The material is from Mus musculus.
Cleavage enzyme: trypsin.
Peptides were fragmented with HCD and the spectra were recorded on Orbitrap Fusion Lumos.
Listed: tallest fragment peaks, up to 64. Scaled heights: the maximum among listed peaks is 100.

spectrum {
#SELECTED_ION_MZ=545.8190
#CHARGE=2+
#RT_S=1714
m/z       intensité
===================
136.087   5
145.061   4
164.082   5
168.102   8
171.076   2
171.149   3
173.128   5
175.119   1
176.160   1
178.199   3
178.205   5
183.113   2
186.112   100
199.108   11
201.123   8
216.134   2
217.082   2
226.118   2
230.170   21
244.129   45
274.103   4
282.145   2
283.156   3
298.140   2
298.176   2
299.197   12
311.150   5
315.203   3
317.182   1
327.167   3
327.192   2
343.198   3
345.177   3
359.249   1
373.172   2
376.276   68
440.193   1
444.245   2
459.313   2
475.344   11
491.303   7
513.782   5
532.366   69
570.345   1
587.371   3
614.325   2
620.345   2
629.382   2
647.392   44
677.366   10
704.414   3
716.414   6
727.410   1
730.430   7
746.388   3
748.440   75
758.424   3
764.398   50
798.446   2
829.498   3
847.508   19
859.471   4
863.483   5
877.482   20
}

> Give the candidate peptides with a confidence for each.
* SGVVTDGVK[TMT6plex], probability 99%

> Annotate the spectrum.
748.440 y5
532.366 y3
376.276 y1
244.129 b3
647.392 y4
230.170 tag ion
847.508 y6
475.344 y2
201.123 internal VT
730.430 y5-H2O
173.128 internal VT-CO
274.103 internal TDG
145.061 b2
315.203 a4
343.198 b4
829.498 y6-H2O
217.082 internal TD
216.134 a3
629.382 y4-H2O
183.113 internal VT-H2O
226.118 b3-H2O
373.172 internal VTDG
444.245 b5
359.249 y1-NH3

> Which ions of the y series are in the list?
y1, y2, y3, y4, y5 and y6.

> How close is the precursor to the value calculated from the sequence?
Error in ppm: +0.2 (calculated m/z 545.8189).

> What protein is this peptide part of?
Electron transfer flavoprotein subunit beta (Etfb, Q9DCW4), residues 27 to 35 (not unique: other genes encoding it, 1).

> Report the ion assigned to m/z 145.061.
The peak at m/z 145.061 belongs to b2, i.e. the first 2 residues (SG), charge 1+.